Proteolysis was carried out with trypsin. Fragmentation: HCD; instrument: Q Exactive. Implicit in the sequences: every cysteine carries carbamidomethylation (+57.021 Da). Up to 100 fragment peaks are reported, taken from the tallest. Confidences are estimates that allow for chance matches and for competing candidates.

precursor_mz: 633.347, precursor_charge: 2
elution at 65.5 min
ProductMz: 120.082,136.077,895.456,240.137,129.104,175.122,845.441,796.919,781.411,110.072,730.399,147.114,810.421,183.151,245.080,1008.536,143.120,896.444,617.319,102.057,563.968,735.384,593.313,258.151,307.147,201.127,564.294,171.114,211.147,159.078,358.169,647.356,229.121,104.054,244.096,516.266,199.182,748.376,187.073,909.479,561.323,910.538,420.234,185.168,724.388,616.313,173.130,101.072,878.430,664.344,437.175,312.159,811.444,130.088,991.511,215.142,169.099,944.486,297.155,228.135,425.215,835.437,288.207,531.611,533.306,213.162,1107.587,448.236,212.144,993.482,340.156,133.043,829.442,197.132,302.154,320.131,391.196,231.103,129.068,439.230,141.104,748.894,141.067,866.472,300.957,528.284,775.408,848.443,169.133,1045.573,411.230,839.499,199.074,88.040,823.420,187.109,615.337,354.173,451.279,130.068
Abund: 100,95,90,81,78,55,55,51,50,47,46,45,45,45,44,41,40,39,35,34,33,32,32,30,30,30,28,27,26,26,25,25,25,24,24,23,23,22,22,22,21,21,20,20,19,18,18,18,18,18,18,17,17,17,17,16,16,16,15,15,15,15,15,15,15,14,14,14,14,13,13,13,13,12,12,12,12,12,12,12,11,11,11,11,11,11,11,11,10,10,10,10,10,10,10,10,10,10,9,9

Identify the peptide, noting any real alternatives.
GTVLNGYLCLR
Estimated confidence: 99%

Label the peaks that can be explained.
133.043: imm C(cam), 136.077: imm Y, 141.067: b(2)-H2O, 159.078: b(2), 175.122: y(1), 240.137: b(3)-H2O, 258.151: b(3), 288.207: y(2), 448.236: y(3), 561.323: y(4), 724.388: y(5), 781.411: y(6), 878.430: y(7)-NH3, 895.456: y(7), 991.511: y(8)-NH3, 1008.536: y(8)

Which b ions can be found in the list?
b2 and b3.

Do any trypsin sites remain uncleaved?
No.

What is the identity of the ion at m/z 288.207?
m/z 288.207 is identified as y(2), representing the last 2 residues (LR), charge 1+.

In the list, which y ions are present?
y1, y2, y3, y4, y5, y6, y7 and y8.